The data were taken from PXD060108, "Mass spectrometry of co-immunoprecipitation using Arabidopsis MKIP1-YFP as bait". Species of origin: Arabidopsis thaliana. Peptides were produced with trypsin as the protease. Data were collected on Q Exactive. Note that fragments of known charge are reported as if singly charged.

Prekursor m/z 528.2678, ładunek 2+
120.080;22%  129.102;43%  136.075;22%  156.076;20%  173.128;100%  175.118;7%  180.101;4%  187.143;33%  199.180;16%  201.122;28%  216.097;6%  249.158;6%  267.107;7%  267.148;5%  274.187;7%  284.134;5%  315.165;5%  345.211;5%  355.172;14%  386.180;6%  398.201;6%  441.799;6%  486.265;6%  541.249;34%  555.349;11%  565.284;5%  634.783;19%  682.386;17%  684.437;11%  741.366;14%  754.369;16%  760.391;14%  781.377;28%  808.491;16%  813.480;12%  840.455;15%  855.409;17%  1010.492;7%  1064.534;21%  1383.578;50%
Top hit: SLNTVWAQH - 0.99
PTMs: none
Calculated monoisotopic mass: 1054.5196 Da
Explained intensity: 38%
Bonds covered: 6 of 8
Observed mass: 1054.521 Da
Cleavage: one end was not made by the enzyme
Residues whose order the peaks leave open: S1-L2, T4-V5
Peak annotations:
m/z 156.076: y1
m/z 284.134: y2
m/z 355.172: y3
m/z 541.249: y4
m/z 741.366: y6
m/z 855.409: y7
m/z 201.122: b2
m/z 315.165: b3
m/z 267.107: y2-NH3
m/z 398.201: b4-H2O
m/z 173.128: a2
m/z 386.180: int WAQ